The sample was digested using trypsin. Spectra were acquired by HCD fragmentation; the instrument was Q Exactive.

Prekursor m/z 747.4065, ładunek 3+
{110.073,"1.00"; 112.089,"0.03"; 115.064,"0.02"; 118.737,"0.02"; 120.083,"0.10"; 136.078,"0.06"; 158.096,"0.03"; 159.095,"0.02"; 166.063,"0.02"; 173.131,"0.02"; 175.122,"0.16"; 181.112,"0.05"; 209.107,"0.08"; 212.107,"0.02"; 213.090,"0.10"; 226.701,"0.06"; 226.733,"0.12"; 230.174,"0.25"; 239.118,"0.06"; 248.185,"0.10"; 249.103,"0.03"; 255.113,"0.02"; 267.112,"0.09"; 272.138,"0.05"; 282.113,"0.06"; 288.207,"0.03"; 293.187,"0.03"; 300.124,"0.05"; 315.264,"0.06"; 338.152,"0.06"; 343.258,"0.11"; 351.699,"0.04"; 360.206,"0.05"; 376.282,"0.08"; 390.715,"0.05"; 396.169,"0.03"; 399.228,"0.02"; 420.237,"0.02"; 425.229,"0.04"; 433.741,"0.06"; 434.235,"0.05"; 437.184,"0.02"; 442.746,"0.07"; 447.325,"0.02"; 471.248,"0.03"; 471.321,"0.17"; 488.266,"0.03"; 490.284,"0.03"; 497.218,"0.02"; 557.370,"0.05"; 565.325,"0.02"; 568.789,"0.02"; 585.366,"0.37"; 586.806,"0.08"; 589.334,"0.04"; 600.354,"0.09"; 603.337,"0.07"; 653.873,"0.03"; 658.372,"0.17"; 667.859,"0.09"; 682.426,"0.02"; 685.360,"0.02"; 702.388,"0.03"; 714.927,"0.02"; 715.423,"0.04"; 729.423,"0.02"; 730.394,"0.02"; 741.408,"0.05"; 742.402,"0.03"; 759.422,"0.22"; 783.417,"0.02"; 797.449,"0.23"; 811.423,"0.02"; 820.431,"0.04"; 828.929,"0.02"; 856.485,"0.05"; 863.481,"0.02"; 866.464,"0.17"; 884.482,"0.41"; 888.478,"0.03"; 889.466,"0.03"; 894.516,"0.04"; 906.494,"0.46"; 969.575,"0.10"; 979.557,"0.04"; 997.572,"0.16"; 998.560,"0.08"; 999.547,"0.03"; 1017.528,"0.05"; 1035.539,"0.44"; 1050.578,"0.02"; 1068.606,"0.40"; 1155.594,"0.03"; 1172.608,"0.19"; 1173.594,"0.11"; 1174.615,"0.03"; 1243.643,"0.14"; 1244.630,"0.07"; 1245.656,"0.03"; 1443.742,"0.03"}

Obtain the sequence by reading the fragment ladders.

The precursor appears at m/z 747.4065 with charge 3+; its neutral mass is 2239.198 Da.

y series (read from the C-terminus; start 19.018, water plus a proton):
y1 175.122: +156.104 = R
y3 360.206: +185.084 = a mass that would fit A + N, or G + Q
y4 488.266: +128.060 = Q
y6 658.372: +170.106 = a mass that would fit A + V, or G + L/I
y7 759.422: +101.050 = T
y8 906.494: +147.072 = F
y9 1035.539: +129.045 = E
y10 1172.608: +137.069 = H
y11 1243.643: +71.035 = A
End of the y ladder to MH+: 996.56 = a gap that this step does not resolve

b ladder (N-terminus first), start = proton (1.007):
b1 343.258: +342.251 = L/I with the terminal +229.16
b2 471.321: +128.063 = Q
b3 585.366: +114.045 = N
b4 682.426: +97.060 = P
b5 797.449: +115.023 = D
b6 884.482: +87.033 = S
b7 997.572: +113.090 = L/I
b8 1068.606: +71.034 = A

Sequence with mass gaps: [TMT6plex]-LQNPDSLAHEFT{170.106}Q{185.084}R. I and L are not distinguished.

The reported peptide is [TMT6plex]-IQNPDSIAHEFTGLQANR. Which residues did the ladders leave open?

- GL: calculated 170.106, observed 170.106
- AN: calculated 185.080, observed 185.084
Calculated mass 2239.155 Da; observed 2239.198 Da.

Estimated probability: 99%
Ion assignments:
110.073 → imm. H
112.089 → imm. R-NH3
120.083 → imm. F
158.096 → y1-NH3
175.122 → y1
181.112 → AH-CO internal
209.107 → AH internal
212.107 → NP internal
213.090 → PD internal
230.174 → cleaved tag
239.118 → HE-CO internal
249.103 → HE-H2O internal
267.112 → HE internal
272.138 → y2-NH3
282.113 → PDS-H2O internal
300.124 → PDS internal
315.264 → a1
338.152 → AHE internal
343.258 → b1
360.206 → y3
471.321 → b2
488.266 → y4
557.370 → a3
585.366 → b3
586.806 → y10++
603.337 → b9++
658.372 → y6
667.859 → b10++
682.426 → b4
742.402 → y7-NH3
759.422 → y7
797.449 → b5
811.423 → b13-H2O++
820.431 → b13++
856.485 → a6
866.464 → b6-H2O
884.482 → b6
888.478 → y8-H2O
889.466 → y8-NH3
906.494 → y8
969.575 → a7
979.557 → b7-H2O
997.572 → b7
998.560 → b7 M+1
999.547 → b7 M+2
1017.528 → y9-H2O
1035.539 → y9
1068.606 → b8
1172.608 → y10
1173.594 → y10 M+1
1174.615 → y10 M+2
1243.643 → y11
1244.630 → y11 M+1